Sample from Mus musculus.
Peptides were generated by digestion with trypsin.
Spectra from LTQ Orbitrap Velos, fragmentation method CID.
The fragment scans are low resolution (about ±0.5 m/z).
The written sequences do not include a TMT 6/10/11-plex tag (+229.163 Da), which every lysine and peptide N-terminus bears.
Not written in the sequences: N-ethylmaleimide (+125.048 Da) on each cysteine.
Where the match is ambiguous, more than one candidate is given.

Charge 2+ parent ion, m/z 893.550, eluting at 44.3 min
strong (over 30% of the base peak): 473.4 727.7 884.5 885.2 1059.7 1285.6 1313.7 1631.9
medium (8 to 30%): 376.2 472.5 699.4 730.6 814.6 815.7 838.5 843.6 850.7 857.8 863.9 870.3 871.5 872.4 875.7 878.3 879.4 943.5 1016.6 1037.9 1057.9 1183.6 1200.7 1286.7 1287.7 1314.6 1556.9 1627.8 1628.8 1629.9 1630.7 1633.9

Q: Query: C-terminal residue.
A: K (lysine).

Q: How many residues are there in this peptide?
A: Residue count: 12.

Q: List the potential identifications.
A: LRVESELGSLPK
Confidence in the match: 0.99

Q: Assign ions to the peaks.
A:
376.2 y1
473.4 y2
730.6 y5
843.6 y6
1059.7 y8
1287.7 y10
727.7 b4
814.6 b5
943.5 b6
472.5 b6++
1200.7 b9
1313.7 b10
1183.6 b9-NH3
699.4 a4
884.5 precursor-H2O++
1314.6 b10 M+1

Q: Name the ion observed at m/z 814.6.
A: The ion at m/z 814.6 is b5, corresponding to the first 5 residues (LRVES), charge 1+.

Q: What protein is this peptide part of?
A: Peroxisomal membrane protein 2 (Pxmp2, P42925), residues 8 to 19.

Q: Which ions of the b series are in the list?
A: b4, b5, b6, b9 and b10.